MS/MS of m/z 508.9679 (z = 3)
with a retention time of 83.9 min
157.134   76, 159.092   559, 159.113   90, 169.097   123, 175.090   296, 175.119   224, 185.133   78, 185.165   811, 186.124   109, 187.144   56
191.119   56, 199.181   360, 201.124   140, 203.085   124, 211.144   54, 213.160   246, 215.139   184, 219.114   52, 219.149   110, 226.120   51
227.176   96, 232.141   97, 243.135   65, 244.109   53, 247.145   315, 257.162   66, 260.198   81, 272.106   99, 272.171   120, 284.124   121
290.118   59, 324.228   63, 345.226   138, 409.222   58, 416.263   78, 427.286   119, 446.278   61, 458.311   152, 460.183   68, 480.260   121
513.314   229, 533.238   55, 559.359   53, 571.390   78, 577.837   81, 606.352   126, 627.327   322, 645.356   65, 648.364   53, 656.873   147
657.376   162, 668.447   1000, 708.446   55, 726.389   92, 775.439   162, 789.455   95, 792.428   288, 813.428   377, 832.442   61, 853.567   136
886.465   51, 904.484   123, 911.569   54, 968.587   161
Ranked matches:
* LVTGWDK(cam)PIIIGR (90%)
Modified residues: carbamidomethylation on K7; Matched intensity: 52%; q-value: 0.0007; Precursor neutral mass: 1523.882 Da; Stretches of unproven order: L1-V2
What each peak is: 159.092 -> W immonium, 175.119 -> y1, 185.165 -> a2, 199.181 -> internal-II-CO, 201.124 -> internal-VT, 211.144 -> internal-PI, 213.160 -> b2, 227.176 -> internal-II, 232.141 -> y2, 244.109 -> internal-GW, 324.228 -> internal-PII, 345.226 -> y3, 427.286 -> y7(2+), 458.311 -> y4, 460.183 -> internal-TGWD, 571.390 -> y5, 577.837 -> y9(2+), 606.352 -> y10(2+), 648.364 -> y11-NH3(2+), 656.873 -> y11(2+), 657.376 -> y11(2+) 13C, 668.447 -> y6, 853.567 -> y7, 968.587 -> y8

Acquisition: The sample is from Bombyx mori. The sample: material: whole animal; time: pupa, day 3 post-pupation; stage: pupa. The digesting enzyme was trypsin. MS2 spectra: HCD, acquired on Orbitrap Exploris 480.